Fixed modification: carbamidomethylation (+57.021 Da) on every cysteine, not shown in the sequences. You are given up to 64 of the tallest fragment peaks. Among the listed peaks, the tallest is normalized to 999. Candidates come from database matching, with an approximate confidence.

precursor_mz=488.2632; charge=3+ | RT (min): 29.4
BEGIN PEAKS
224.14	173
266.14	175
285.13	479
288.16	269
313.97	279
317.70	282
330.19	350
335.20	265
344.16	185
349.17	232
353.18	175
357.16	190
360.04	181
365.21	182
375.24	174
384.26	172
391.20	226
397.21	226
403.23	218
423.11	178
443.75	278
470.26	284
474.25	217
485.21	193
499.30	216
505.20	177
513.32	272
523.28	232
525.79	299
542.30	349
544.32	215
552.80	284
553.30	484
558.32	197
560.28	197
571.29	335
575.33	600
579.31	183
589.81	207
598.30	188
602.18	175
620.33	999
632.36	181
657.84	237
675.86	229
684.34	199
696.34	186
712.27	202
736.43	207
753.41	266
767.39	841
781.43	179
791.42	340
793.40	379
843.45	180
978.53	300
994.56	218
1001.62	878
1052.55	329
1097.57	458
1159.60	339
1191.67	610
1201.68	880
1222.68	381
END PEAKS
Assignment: HFKPSVFASLSDK (prob. 90%)
Modifications: none | Mass error: +4.2 ppm | Explained intensity: 20% | Bond coverage: 5 of 12 | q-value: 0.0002 | Protein: HTH cro/C1-type domain-containing protein (SAMN05444388_101850, A0A1M6PZG2) | Protein positions: 100-112 | Taxon: Flavobacterium johnsoniae | Precursor neutral mass: 1461.768 Da | Order not shown by the fragments: H1-F2, P4-V6, A8-L10, S11-K13
Identified fragments:
266.14: y5-H2O++
285.13: b2
349.17: y3
525.79: y10++
579.31: b5-H2O
620.33: y6
767.39: y7
843.45: b7
1097.57: b10-NH3

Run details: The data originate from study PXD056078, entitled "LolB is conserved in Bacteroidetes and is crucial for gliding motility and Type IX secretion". Organism: Flavobacterium johnsoniae. The peptides result from digestion with trypsin. The measurements were made on timsTOF Pro.